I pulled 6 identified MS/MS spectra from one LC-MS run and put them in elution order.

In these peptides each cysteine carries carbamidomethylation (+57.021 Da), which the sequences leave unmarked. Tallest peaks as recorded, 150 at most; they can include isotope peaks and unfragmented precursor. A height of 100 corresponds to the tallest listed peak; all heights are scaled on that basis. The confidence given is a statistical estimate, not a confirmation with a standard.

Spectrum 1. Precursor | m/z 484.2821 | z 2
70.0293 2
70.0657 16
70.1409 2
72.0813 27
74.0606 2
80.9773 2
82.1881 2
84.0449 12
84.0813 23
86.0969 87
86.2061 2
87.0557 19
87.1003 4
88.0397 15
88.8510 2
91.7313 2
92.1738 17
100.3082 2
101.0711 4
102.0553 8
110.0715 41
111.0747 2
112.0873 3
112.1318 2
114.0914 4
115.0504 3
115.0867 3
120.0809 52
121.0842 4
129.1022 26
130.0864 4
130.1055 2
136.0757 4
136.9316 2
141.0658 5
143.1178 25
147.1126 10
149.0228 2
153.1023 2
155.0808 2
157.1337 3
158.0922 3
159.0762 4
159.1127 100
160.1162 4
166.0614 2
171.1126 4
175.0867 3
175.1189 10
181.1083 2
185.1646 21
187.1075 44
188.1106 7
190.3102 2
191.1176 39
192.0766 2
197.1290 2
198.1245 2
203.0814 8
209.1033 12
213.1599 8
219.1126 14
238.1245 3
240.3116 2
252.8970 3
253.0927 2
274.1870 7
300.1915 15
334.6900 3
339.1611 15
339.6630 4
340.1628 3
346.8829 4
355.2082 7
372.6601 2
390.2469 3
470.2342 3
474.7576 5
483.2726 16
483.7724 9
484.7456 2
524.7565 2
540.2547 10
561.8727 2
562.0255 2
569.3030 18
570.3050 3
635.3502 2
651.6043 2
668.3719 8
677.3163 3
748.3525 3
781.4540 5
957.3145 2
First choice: SVLVVDHAK (99%)
Molecular formula: C43H74N12O13
Explained intensity: 55%
Matched peaks: 72.0813: imm V, 84.0813: imm K-NH3, 86.0969: imm L/I, 87.1003: imm L/I iso1, 88.0397: imm D, 110.0715: imm H, 111.0747: imm H iso1, 129.1022: y1-H2O, 130.0864: y1-NH3, 130.1055: y1-H2O iso1, 147.1126: y1, 159.1127: a2, 160.1162: a2 iso1, 181.1083: int. HA-CO, 185.1646: int. VL-CO, 187.1075: b2, 188.1106: b2 iso1, 209.1033: int. HA, 213.1599: int. VL, 253.0927: int. DH, 300.1915: b3, 334.6900: y6^2, 355.2082: y3, 470.2342: y4, 569.3030: y5, 570.3050: y5 iso1, 668.3719: y6, 781.4540: y7

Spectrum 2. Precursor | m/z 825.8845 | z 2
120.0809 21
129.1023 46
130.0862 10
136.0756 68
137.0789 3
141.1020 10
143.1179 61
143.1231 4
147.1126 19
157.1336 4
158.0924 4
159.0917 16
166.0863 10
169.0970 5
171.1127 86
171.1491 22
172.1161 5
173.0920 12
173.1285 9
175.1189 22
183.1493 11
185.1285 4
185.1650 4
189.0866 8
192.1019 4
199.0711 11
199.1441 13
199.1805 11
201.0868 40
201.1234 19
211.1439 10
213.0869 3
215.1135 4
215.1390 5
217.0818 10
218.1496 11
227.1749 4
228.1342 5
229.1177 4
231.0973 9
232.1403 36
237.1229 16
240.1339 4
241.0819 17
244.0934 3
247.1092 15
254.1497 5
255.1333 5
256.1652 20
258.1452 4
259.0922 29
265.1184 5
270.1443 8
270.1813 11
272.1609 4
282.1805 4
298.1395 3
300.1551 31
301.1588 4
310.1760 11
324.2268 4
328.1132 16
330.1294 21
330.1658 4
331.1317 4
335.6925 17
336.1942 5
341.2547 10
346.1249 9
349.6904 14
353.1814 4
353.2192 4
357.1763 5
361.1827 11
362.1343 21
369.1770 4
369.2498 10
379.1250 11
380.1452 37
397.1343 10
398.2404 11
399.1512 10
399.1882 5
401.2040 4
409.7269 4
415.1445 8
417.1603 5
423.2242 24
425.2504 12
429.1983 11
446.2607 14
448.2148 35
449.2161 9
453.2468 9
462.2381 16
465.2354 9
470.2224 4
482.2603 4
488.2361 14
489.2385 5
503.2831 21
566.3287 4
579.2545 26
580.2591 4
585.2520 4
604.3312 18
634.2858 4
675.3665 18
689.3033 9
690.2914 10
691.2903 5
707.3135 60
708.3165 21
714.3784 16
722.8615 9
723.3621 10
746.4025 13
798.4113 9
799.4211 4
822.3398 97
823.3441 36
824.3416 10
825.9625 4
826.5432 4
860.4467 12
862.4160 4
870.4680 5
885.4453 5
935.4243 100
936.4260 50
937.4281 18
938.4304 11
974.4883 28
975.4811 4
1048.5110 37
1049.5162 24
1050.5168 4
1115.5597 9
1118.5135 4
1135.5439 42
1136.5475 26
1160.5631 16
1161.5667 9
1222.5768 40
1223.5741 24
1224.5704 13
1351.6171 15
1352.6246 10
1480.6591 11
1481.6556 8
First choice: VAEESSLLDQMSEGR (99%)
Molecular formula: C66H111N19O28S
Explained intensity: 58%
Matched peaks: 143.1179: a2, 158.0924: y1-NH3, 171.1127: b2, 172.1161: b2 iso1, 173.0920: int. AE-CO, 173.1285: int. SL-CO, 175.1189: y1, 189.0866: int. ES-CO, 199.0711: int. ES-H2O, 199.1805: int. LL-CO, 201.0868: int. AE, 201.1234: int. SL, 215.1135: y2-NH3, 217.0818: int. ES, 227.1749: int. LL, 229.1177: int. LD, 231.0973: int. EE-CO, 232.1403: y2, 241.0819: int. EE-H2O, 244.0934: int. DQ, 259.0922: int. EE, 272.1609: a3, 300.1551: b3, 301.1588: b3 iso1, 328.1132: int. EES-H2O, 330.1294: int. AEE, 331.1317: int. AEE iso1, 346.1249: int. EES, 357.1763: int. LDQ, 361.1827: y3, 401.2040: a4, 417.1603: int. AEES, 429.1983: b4, 448.2148: y4, 449.2161: y4 iso1, 579.2545: y5, 580.2591: y5 iso1, 585.2520: b6-H2O, 689.3033: y6-H2O, 690.2914: y6-NH3, 691.2903: y6-NH3 iso1, 707.3135: y6, 708.3165: y6 iso1, 822.3398: y7, 823.3441: y7 iso1, 824.3416: y7 iso2, 935.4243: y8, 936.4260: y8 iso1, 937.4281: y8 iso2, 938.4304: y8 iso3, 1048.5110: y9, 1049.5162: y9 iso1, 1050.5168: y9 iso2, 1118.5135: y10-NH3, 1135.5439: y10, 1136.5475: y10 iso1, 1222.5768: y11, 1223.5741: y11 iso1, 1224.5704: y11 iso2, 1351.6171: y12, 1352.6246: y12 iso1, 1480.6591: y13, 1481.6556: y13 iso1

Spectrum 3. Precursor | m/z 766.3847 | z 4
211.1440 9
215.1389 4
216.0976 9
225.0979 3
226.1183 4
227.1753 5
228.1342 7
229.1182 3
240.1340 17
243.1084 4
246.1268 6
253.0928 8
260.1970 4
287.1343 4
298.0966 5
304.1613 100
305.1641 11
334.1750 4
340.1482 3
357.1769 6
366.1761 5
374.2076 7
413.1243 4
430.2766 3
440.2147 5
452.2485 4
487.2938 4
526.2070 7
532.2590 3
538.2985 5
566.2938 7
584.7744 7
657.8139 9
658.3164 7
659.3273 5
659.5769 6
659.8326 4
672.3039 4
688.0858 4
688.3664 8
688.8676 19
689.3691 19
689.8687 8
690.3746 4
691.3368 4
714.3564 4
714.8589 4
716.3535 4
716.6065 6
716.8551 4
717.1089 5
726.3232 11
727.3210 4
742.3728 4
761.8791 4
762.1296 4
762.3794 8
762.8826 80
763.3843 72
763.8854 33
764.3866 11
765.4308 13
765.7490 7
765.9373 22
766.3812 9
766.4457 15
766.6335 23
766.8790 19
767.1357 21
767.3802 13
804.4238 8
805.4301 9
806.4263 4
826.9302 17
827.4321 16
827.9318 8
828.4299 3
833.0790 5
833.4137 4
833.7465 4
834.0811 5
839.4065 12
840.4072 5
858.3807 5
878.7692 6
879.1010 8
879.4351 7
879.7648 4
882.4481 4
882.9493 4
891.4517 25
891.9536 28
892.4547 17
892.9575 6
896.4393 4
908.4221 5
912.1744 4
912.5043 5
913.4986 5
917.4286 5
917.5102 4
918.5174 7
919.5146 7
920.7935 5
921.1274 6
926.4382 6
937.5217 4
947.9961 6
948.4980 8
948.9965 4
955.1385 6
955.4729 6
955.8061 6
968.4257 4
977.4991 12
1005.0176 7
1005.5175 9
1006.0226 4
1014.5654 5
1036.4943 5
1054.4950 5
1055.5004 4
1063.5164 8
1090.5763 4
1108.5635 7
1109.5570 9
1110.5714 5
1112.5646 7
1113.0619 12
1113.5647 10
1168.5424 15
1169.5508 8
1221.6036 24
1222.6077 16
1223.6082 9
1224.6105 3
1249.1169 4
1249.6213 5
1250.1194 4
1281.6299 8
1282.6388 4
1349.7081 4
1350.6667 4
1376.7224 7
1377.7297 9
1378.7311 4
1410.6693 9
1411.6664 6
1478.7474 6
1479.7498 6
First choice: SILDHCISQNIEKPIYLYWGGRDER (99%)
Molecular formula: C136H208N38O41S
Explained intensity: 67%
Matched peaks: 211.1440: int. PI, 216.0976: int. SQ, 225.0979: int. DH-CO, 227.1753: int. IL, 228.1342: int. NI, 229.1182: int. LD, 243.1084: int. QN, 253.0928: int. DH, 287.1343: y2-NH3, 298.0966: int. HC, 304.1613: y2, 305.1641: y2 iso1, 357.1769: int. NIE, 366.1761: int. LDH, 374.2076: int. PIY, 413.1243: int. DHC, 440.2147: int. YLY, 487.2938: int. PIYL, 526.2070: int. LDHC, 538.2985: a5, 566.2938: b5, 584.7744: b10^2, 657.8139: y10^2, 658.3164: y10^2 iso1, 672.3039: y6-NH3, 688.0858: y22^4, 714.3564: y11^2, 714.8589: y11^2 iso1, 716.3535: y23^4, 716.6065: y23^4 iso1, 716.8551: y23^4 iso2, 717.1089: y23^4 iso3, 726.3232: b6, 727.3210: b6 iso1, 761.8791: parent-H2O^4, 762.1296: parent-NH3^4, 762.3794: parent-NH3^4 iso1, 762.8826: y12^2, 763.3843: y12^2 iso1, 763.8854: y12^2 iso2, 764.3866: y12^2 iso3, 766.3812: parent^4, 766.6335: parent^4 iso1, 766.8790: parent^4 iso2, 767.1357: parent^4 iso3, 826.9302: y13^2, 827.4321: y13^2 iso1, 827.9318: y13^2 iso2, 828.4299: y13^2 iso3, 833.0790: y20^3, 833.4137: y20^3 iso1, 833.7465: y20^3 iso2, 834.0811: y20^3 iso3, 839.4065: b7, 840.4072: b7 iso1, 858.3807: y7-NH3, 878.7692: y21^3, 879.1010: y21^3 iso1, 879.4351: y21^3 iso2, 879.7648: y21^3 iso3, 882.4481: y14-H2O^2, 882.9493: y14-H2O^2 iso1, 891.4517: y14^2, 891.9536: y14^2 iso1, 892.4547: y14^2 iso2, 892.9575: y14^2 iso3, 908.4221: b8-H2O, 926.4382: b8, 947.9961: y15^2, 948.4980: y15^2 iso1, 948.9965: y15^2 iso2, 1005.0176: y16^2, 1005.5175: y16^2 iso1, 1006.0226: y16^2 iso2, 1036.4943: b9-H2O, 1054.4950: b9, 1055.5004: b9 iso1, 1112.5646: y18^2, 1113.0619: y18^2 iso1, 1113.5647: y18^2 iso2, 1168.5424: b10, 1169.5508: b10 iso1, 1249.1169: y20^2, 1249.6213: y20^2 iso1, 1250.1194: y20^2 iso2, 1281.6299: b11, 1282.6388: b11 iso1, 1410.6693: b12, 1411.6664: b12 iso1

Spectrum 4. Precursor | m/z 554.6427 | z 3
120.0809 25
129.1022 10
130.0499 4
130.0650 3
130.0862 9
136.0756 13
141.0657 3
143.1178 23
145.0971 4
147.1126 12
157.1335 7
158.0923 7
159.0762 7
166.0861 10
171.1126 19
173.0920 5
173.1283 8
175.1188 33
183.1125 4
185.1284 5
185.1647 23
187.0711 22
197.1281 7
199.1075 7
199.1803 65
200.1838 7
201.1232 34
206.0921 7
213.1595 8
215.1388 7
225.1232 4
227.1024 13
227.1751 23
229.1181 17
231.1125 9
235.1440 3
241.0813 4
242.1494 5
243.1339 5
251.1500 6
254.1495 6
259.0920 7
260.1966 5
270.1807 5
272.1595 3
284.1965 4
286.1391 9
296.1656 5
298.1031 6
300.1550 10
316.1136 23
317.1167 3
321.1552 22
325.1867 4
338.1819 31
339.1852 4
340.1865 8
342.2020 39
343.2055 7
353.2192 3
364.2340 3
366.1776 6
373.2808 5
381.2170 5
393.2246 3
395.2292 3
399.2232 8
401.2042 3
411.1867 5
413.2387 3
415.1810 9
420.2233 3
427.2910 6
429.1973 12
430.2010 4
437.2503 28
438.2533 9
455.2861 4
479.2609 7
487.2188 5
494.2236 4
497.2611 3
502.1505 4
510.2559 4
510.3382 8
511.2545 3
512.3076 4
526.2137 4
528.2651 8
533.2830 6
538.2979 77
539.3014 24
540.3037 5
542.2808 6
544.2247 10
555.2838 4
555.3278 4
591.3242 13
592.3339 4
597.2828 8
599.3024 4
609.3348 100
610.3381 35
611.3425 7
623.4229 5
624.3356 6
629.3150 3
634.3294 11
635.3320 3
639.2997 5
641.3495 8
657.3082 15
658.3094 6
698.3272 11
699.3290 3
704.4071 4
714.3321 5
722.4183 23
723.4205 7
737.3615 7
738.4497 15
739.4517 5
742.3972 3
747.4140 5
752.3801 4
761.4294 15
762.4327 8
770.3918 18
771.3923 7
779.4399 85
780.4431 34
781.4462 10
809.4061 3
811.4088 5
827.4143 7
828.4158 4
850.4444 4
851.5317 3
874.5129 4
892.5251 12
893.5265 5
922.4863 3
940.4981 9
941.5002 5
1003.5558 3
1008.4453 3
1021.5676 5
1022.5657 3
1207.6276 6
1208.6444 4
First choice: LIDIGEEIGLATVYR (99%)
Molecular formula: C75H124N18O24
Explained intensity: 72%
Matched peaks: 136.0756: imm Y, 143.1178: int. IG-CO, 145.0971: int. AT-CO, 157.1335: int. LA-CO, 158.0923: y1-NH3, 159.0762: int. GE-CO, 171.1126: int. IG, 173.0920: int. AT, 173.1283: int. TV-CO, 175.1188: y1, 183.1125: int. TV-H2O, 185.1284: int. LA, 187.0711: int. GE, 199.1803: a2, 200.1838: a2 iso1, 201.1232: int. TV, 215.1388: int. EI-CO, 225.1232: int. EI-H2O, 227.1751: b2, 229.1181: int. ID, 241.0813: int. EE-H2O, 242.1494: int. GLA, 243.1339: int. EI, 254.1495: int. ATV-H2O, 259.0920: int. EE, 272.1595: int. ATV, 284.1965: int. IGL, 286.1391: int. DIG, 296.1656: y5-H2O^2, 298.1031: int. GEE-H2O, 300.1550: int. IGE, 316.1136: int. GEE, 317.1167: int. GEE iso1, 321.1552: y2-NH3, 338.1819: y2, 339.1852: y2 iso1, 342.2020: b3, 343.2055: b3 iso1, 381.2170: y7-H2O^2, 399.2232: int. IDIG, 413.2387: int. EIGL, 415.1810: int. DIGE, 420.2233: y3-NH3, 427.2910: a4, 429.1973: int. IGEE, 430.2010: int. IGEE iso1, 437.2503: y3, 438.2533: y3 iso1, 455.2861: b4, 512.3076: b5, 538.2979: y4, 539.3014: y4 iso1, 540.3037: y4 iso2, 591.3242: y5-H2O, 609.3348: y5, 610.3381: y5 iso1, 611.3425: y5 iso2, 641.3495: b6, 704.4071: y6-H2O, 722.4183: y6, 723.4205: y6 iso1, 742.3972: a7, 752.3801: b7-H2O, 761.4294: y7-H2O, 762.4327: y7-H2O iso1, 770.3918: b7, 771.3923: b7 iso1, 779.4399: y7, 780.4431: y7 iso1, 781.4462: y7 iso2, 874.5129: y8-H2O, 892.5251: y8, 893.5265: y8 iso1, 922.4863: b9-H2O, 940.4981: b9, 941.5002: b9 iso1, 1003.5558: y9-H2O, 1021.5676: y9, 1022.5657: y9 iso1, 1207.6276: y11

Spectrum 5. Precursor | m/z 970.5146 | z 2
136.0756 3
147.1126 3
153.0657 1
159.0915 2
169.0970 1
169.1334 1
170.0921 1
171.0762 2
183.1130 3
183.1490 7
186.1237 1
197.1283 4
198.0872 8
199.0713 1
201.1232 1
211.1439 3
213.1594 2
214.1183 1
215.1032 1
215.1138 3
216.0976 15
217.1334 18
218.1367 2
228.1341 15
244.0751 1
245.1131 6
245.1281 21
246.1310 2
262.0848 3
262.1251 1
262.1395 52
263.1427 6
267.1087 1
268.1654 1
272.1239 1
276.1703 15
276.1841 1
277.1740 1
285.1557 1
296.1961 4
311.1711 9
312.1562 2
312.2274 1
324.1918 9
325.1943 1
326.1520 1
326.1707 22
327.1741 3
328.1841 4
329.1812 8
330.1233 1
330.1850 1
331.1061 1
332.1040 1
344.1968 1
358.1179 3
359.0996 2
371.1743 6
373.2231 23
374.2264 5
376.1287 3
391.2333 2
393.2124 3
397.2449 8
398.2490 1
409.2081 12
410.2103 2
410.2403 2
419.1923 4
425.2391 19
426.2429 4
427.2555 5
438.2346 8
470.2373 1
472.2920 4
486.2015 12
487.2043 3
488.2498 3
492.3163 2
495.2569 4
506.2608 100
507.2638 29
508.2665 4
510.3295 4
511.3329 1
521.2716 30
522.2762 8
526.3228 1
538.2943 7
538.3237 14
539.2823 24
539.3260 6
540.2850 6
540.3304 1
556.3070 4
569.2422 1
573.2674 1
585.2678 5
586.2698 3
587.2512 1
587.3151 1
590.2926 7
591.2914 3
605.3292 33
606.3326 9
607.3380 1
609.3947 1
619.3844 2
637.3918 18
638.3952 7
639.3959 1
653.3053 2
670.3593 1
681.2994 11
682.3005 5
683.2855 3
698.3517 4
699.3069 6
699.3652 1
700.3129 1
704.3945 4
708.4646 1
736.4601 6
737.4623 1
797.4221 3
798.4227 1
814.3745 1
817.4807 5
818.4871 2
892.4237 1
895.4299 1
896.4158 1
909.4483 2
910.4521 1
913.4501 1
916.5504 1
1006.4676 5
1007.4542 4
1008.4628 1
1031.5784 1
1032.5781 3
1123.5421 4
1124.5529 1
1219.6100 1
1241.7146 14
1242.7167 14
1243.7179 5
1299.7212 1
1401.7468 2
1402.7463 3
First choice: [-17.0265]-QVINTCPIDVLVVPFKD (99%)
Molecular formula: C89H142N20O26S
Explained intensity: 85%
Matched peaks: 169.1334: int. VP-CO, 183.1130: a2, 183.1490: int. PI-CO, 197.1283: int. VP, 198.0872: int. NT-H2O, 211.1439: int. PI, 213.1594: int. VI, 215.1032: int. DV, 216.0976: int. NT, 217.1334: int. PF-CO, 218.1367: int. PF-CO iso1, 228.1341: int. IN, 244.0751: int. TC-H2O, 245.1131: y2-NH3, 245.1281: int. PF, 246.1310: int. PF iso1, 262.0848: int. TC, 262.1395: y2, 263.1427: y2 iso1, 276.1703: int. FK, 277.1740: int. FK iso1, 296.1961: a3, 311.1711: int. INT-H2O, 312.2274: int. VLV, 324.1918: b3, 325.1943: b3 iso1, 326.1707: int. PID, 327.1741: int. PID iso1, 328.1841: int. IDV, 329.1812: int. INT, 330.1850: int. INT iso1, 344.1968: int. VPF, 358.1179: int. NTC-H2O, 371.1743: int. CPI, 373.2231: int. PFK, 374.2264: int. PFK iso1, 376.1287: int. NTC, 409.2081: y3, 410.2103: y3 iso1, 410.2403: a4, 425.2391: int. PIDV, 426.2429: int. PIDV iso1, 427.2555: int. DVLV, 438.2346: b4, 472.2920: int. VPFK, 486.2015: int. CPID, 487.2043: int. CPID iso1, 488.2498: y4-H2O, 506.2608: y4, 507.2638: y4 iso1, 508.2665: y4 iso2, 521.2716: b5-H2O, 522.2762: b5-H2O iso1, 538.3237: int. PIDVL, 539.2823: b5, 539.3260: int. PIDVL iso1, 540.2850: b5 iso1, 540.3304: int. PIDVL iso2, 587.3151: y5-H2O, 605.3292: y5, 606.3326: y5 iso1, 607.3380: y5 iso2, 637.3918: int. PIDVLV, 638.3952: int. PIDVLV iso1, 639.3959: int. PIDVLV iso2, 681.2994: b6-H2O, 682.3005: b6-H2O iso1, 699.3069: b6, 700.3129: b6 iso1, 704.3945: y6, 817.4807: y7, 818.4871: y7 iso1, 892.4237: b8-NH3, 909.4483: b8, 910.4521: b8 iso1, 916.5504: y8, 1006.4676: b9-H2O, 1007.4542: b9-NH3, 1008.4628: b9-NH3 iso1, 1031.5784: y9, 1123.5421: b10, 1124.5529: b10 iso1, 1219.6100: b11-NH3, 1241.7146: y11, 1242.7167: y11 iso1, 1243.7179: y11 iso2, 1401.7468: y12, 1402.7463: y12 iso1

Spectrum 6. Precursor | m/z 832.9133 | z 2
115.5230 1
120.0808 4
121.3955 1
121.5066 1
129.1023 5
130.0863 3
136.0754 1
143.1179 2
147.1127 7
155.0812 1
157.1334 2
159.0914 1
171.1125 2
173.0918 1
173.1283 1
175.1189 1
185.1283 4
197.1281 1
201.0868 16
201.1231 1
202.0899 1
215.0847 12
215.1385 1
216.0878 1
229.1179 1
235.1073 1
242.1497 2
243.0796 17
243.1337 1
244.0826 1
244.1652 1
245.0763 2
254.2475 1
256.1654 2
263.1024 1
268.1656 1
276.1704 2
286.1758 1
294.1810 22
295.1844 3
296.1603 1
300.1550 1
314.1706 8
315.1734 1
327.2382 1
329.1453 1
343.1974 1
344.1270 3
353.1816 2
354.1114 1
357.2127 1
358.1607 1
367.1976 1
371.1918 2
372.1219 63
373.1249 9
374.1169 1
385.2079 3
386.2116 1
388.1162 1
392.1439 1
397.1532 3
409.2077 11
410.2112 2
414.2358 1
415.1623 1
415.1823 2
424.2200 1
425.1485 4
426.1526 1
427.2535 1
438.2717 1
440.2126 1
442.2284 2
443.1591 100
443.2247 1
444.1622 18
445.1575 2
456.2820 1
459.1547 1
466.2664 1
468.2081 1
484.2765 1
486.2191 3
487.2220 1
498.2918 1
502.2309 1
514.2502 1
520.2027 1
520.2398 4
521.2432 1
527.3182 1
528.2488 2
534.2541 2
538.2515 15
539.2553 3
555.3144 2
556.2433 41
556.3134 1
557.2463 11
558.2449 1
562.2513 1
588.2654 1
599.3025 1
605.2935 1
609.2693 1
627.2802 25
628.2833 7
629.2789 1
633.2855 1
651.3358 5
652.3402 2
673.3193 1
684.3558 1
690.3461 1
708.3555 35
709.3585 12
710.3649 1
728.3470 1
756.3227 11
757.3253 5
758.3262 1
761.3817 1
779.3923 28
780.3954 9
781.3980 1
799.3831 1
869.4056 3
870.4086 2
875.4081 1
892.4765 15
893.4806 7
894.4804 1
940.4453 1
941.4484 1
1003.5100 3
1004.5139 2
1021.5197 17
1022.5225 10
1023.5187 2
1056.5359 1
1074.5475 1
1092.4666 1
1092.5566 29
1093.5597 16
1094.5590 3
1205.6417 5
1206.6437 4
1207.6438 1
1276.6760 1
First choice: CVEALAEIAGIEDFK (99%)
Molecular formula: C73H117N17O25S
Explained intensity: 43%
Matched peaks: 120.0808: imm F, 129.1023: y1-H2O, 130.0863: y1-NH3, 147.1127: y1, 242.1497: int. IAG, 256.1654: int. ALA, 276.1704: y2-H2O, 294.1810: y2, 295.1844: y2 iso1, 296.1603: int. EAL-H2O, 300.1550: int. VEA, 314.1706: int. EAL, 315.1734: int. EAL iso1, 358.1607: int. IED, 371.1918: int. EIAG, 385.2079: int. EALA, 386.2116: int. EALA iso1, 392.1439: int. EDF, 409.2077: y3, 410.2112: y3 iso1, 415.1823: int. GIED, 427.2535: int. LAEI, 520.2398: y4-H2O, 521.2432: y4-H2O iso1, 538.2515: y4, 539.2553: y4 iso1, 651.3358: y5, 652.3402: y5 iso1, 690.3461: y6-H2O, 708.3555: y6, 709.3585: y6 iso1, 710.3649: y6 iso2, 761.3817: y7-H2O, 779.3923: y7, 780.3954: y7 iso1, 781.3980: y7 iso2, 892.4765: y8, 893.4806: y8 iso1, 894.4804: y8 iso2, 1003.5100: y9-H2O, 1004.5139: y9-H2O iso1, 1021.5197: y9, 1022.5225: y9 iso1, 1023.5187: y9 iso2, 1074.5475: y10-H2O, 1092.5566: y10, 1093.5597: y10 iso1, 1094.5590: y10 iso2, 1205.6417: y11, 1206.6437: y11 iso1, 1207.6438: y11 iso2, 1276.6760: y12

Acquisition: Organism of origin: Aliivibrio salmonicida LFI1238. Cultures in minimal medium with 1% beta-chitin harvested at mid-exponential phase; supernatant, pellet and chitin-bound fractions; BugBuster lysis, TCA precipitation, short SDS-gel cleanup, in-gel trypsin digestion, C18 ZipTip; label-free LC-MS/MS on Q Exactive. Protease used: trypsin. The mass spectrometer used was Q Exactive, with HCD as the fragmentation method.